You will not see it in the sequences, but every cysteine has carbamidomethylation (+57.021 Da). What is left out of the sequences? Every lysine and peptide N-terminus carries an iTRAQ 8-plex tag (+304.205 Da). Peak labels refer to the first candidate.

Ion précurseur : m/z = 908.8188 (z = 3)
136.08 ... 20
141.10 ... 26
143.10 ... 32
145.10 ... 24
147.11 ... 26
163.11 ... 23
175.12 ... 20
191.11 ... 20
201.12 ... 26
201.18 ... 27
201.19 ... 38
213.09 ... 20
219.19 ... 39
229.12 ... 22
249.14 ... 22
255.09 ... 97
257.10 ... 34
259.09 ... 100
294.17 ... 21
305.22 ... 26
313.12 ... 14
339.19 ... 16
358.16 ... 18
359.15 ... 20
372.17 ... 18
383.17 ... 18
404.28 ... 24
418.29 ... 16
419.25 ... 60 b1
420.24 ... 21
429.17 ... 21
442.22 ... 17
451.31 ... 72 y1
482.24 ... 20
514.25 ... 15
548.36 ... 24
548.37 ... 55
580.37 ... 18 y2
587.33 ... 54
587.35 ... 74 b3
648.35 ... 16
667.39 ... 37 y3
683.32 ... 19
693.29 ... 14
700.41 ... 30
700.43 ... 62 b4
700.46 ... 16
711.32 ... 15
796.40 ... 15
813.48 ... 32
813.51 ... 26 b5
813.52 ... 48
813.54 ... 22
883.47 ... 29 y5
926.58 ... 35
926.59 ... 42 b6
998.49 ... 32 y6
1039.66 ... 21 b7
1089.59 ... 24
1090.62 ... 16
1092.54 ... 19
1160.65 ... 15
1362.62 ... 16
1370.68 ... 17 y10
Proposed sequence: NPAILLLDEATSALDSESEK
Reliability: 0.99
Modifications: only the fixed ones
Precursor error: -12.6 ppm
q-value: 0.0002

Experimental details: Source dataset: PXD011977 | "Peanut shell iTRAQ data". Sample source (organism): Arachis hypogaea. Conditions of this sample: run type: fraction series; material: shell; extract: high-pH reversed-phase peptide fraction; itraq channels: mixed treatment conditions. Enzyme used for proteolysis: trypsin. Source instrument: TripleTOF 5600.